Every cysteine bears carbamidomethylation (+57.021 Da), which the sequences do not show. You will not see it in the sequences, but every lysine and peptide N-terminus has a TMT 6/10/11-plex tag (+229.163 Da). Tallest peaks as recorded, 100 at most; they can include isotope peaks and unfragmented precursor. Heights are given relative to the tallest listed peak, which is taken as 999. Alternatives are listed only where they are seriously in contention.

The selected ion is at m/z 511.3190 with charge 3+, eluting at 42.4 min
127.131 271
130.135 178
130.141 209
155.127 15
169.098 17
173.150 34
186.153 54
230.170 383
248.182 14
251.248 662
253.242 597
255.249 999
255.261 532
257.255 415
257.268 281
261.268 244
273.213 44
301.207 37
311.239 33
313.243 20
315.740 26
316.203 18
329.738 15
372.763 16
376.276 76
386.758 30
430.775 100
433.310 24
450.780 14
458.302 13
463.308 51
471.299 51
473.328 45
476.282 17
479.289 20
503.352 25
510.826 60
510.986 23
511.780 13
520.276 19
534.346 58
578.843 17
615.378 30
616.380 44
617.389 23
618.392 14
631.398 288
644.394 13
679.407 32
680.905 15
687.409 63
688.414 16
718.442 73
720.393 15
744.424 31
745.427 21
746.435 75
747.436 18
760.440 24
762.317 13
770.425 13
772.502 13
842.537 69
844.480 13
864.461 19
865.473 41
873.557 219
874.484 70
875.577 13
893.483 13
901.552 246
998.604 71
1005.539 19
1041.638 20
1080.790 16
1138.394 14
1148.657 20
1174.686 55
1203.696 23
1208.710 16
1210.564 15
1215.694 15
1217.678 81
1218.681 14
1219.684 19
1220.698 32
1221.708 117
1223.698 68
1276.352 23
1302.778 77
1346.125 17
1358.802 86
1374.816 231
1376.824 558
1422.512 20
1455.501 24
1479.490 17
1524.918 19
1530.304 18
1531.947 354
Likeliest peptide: AKNEPASK (0.90)
Modified residues: only the fixed ones; Precursor mass error: +0.9 ppm; Matched intensity: 29%; From protein: Scaffold attachment factor B (A0A3Q2FDS9); Organism: Cyprinodon variegatus; Order not shown by the fragments: none
Fragment annotation: reporter ion at 127.131, reporter ion at 130.135, reporter ion at 130.141, tag ion at 230.170, a1 at 273.213, b1 at 301.207, y4 2+ at 316.203, b2 2+ at 329.738, y1 at 376.276, b3 2+ at 386.758, y2 at 463.308, y3 at 534.346, b7 2+ at 578.843, y7 2+ at 616.380, y4 at 631.398, y5 at 760.440, b3 at 772.502, a4 at 873.557, y6 at 874.484, b4 at 901.552, b5 at 998.604, p at 1531.947

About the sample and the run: Sample origin: Cyprinodon variegatus. Sample details: run type: fraction series; material: liver; sex: male; TMT mix: 5 ethinyl estradiol 100 ng/L pools and 5 solvent control (DMSO) pools; time: 7 days exposure. Cleavage enzyme: trypsin. Instrument for these spectra: LTQ Orbitrap Elite.